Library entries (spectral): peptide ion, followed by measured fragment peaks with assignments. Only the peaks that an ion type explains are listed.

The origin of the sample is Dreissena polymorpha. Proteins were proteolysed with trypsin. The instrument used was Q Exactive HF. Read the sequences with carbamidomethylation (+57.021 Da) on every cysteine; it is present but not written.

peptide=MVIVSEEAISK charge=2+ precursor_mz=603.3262
84.045(4)[Imm-E-H2O]  84.081(9)[Imm-K-NH3]  86.097(56)[Imm-L/I]  102.055(2)[Imm-E]
104.053(21)[Imm-M]  129.102(18)[y1-H2O]  130.086(5)[y1-NH3]  147.113(8)[y1]
185.165(36)[int VI-CO]  199.071(2)[int SE-H2O]  201.087(2)[int EA]  203.121(100)[a2]
213.160(13)[int VI]  216.135(2)[y2-H2O]  217.081(6)[int SE]  231.116(71)[b2]
234.145(16)[y2]  330.129(4)[int EEA]  344.200(13)[b3]  346.125(6)[int SEE]
347.230(9)[y3]  417.161(17)[int SEEA]  418.265(9)[y4]  547.311(6)[y5]
676.348(2)[y6]  763.383(39)[y7]  862.454(29)[y8]  975.536(27)[y9]
1074.598(2)[y10]
Posterior probability: 0.99